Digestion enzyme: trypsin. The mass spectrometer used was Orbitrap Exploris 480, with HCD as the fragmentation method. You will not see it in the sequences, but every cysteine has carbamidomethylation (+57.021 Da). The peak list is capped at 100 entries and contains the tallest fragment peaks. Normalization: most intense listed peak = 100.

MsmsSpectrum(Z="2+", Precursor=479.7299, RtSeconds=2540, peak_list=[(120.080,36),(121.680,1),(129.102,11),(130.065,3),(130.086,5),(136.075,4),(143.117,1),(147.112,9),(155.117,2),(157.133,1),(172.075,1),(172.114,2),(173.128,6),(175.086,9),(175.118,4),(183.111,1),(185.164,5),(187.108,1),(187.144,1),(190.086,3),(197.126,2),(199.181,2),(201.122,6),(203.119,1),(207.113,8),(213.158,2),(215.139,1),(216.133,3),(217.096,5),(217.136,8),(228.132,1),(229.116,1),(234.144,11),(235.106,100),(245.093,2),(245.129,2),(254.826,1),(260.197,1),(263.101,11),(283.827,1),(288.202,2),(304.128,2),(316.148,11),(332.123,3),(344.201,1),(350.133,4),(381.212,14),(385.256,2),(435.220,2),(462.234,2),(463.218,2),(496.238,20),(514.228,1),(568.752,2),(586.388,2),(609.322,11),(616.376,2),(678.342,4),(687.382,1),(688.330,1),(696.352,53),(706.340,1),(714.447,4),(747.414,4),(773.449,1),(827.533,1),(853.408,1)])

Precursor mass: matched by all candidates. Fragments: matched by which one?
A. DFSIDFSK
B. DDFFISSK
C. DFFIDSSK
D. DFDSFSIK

DFSIDFSK, listed as A.

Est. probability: 0.99
Peak labels: 147.112 = y1, 234.144 = y2, 381.212 = y3, 496.238 = y4, 609.322 = y5, 696.352 = y6, 263.101 = b2, 350.133 = b3, 463.218 = b4, 129.102 = y1-H2O, 130.086 = y1-NH3, 216.133 = y2-H2O, 678.342 = y6-H2O, 245.093 = b2-H2O, 332.123 = b3-H2O, 235.106 = a2, 435.220 = a4, 173.128 = internal-SI-CO, 183.111 = internal-SI-H2O, 201.122 = internal-SI, 229.116 = internal-ID, 316.148 = internal-SID, 120.080 = imm. F